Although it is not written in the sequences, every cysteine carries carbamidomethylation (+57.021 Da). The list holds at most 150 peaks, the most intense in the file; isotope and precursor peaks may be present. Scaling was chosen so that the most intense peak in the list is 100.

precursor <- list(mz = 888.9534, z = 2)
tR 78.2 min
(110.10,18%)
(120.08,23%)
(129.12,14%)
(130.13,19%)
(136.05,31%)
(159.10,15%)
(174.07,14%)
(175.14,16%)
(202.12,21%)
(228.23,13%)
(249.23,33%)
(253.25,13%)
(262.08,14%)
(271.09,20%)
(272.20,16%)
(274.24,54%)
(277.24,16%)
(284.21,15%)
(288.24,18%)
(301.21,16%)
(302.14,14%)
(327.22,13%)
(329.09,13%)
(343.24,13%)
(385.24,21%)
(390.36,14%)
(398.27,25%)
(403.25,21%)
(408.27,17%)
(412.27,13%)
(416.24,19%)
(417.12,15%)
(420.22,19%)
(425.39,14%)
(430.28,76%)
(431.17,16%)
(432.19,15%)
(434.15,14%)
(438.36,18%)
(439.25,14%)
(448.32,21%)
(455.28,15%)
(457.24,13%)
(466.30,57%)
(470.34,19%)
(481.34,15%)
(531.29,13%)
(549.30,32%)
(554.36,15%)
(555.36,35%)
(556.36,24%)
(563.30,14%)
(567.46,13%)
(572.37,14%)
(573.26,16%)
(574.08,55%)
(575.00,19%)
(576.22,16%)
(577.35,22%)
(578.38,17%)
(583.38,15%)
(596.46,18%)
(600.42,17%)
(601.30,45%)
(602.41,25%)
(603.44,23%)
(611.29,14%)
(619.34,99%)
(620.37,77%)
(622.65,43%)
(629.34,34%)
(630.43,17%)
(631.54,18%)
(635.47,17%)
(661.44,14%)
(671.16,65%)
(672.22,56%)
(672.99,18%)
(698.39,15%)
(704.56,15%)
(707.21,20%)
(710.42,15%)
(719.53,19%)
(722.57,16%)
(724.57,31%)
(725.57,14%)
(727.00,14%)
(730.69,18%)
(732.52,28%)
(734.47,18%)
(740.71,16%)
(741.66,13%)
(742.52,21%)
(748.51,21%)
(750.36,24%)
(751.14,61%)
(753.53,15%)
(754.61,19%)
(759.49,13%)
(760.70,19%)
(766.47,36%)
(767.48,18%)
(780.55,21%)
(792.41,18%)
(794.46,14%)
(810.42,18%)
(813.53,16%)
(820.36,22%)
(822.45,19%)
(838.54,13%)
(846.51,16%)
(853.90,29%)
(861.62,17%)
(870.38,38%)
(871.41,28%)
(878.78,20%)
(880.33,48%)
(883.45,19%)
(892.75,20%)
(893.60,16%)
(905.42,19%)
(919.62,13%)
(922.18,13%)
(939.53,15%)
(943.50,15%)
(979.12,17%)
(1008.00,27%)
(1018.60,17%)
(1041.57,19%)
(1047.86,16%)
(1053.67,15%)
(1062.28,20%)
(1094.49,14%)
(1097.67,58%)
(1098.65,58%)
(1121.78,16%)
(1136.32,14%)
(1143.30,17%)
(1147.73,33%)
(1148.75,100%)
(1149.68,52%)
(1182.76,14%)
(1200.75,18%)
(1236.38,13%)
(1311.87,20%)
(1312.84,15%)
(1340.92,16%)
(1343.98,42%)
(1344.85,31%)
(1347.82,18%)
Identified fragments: 262.08 = y2 +DK, 430.28 = y4 +PA, 577.35 = y5 +F, 724.57 = y6 +F, 1148.75 = y10, 1311.87 = y11 +Y, 329.09 = b3 +EAQ, 466.30 = b4 +H, 629.34 = b5 +Y, 1053.67 = b9, 1200.75 = b10 +F, 1347.82 = b11 +F, 129.12 = y1-H2O, 448.32 = b4-H2O, 611.29 = b5-H2O, 810.42 = b7-NH3, 1182.76 = b10-H2O, 301.21 = a3, 438.36 = a4, 698.39 = a6, 601.30 = a5 or b10 2+, 880.33 = precursor-H2O 2+, 110.10 = immonium H, 120.08 = immonium F, 136.05 = immonium Y, 431.17 = y4 isotope, 630.43 = b5 isotope, 725.57 = y6 isotope, 1149.68 = y10 isotope, 1312.84 = y11 isotope
Candidate sequences:
* EAQHYPTLLFFPADK 90%
Mods: none
Matched intensity: 24%
Backbone bonds with an ion: 7 of 14
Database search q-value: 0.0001
From protein: Thioredoxin domain-containing protein (TGME49_204480, S8F2N8)
Measured neutral mass: 1775.892 Da
Residues the ladder does not order: E1-Q3, P6-L9, P12-A13, D14-K15

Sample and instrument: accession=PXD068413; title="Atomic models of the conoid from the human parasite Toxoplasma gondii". Sample from Toxoplasma gondii. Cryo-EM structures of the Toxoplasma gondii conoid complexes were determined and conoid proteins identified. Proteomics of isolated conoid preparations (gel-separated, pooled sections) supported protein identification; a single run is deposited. Protein digestion was performed with trypsin. For these measurements the instrument was Orbitrap Eclipse. Expect fragment mass errors of up to 0.5 m/z.